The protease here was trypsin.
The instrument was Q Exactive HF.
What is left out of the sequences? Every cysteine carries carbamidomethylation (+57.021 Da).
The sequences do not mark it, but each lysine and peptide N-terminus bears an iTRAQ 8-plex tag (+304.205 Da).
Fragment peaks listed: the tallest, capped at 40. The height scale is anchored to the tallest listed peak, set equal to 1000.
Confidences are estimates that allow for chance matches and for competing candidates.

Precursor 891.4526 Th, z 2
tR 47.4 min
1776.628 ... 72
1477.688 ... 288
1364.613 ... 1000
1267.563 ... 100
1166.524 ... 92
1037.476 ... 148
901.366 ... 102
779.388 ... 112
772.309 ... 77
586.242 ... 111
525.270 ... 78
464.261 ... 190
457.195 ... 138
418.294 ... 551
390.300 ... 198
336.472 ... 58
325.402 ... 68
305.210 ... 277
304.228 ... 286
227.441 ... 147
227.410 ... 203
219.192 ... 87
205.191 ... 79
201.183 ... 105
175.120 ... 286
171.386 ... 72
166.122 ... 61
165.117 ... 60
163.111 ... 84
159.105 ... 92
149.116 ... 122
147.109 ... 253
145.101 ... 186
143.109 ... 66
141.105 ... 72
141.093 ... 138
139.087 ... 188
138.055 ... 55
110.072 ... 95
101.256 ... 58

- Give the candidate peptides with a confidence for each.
  * LPTEEEWEFAAR: confident

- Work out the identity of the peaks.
  - 175.120: y1
- 464.261: y4
- 779.388: y6
- 1037.476: y8
- 1166.524: y9
- 1267.563: y10
- 1364.613: y11
- 418.294: b1
- 390.300: a1
- 457.195: int PTEE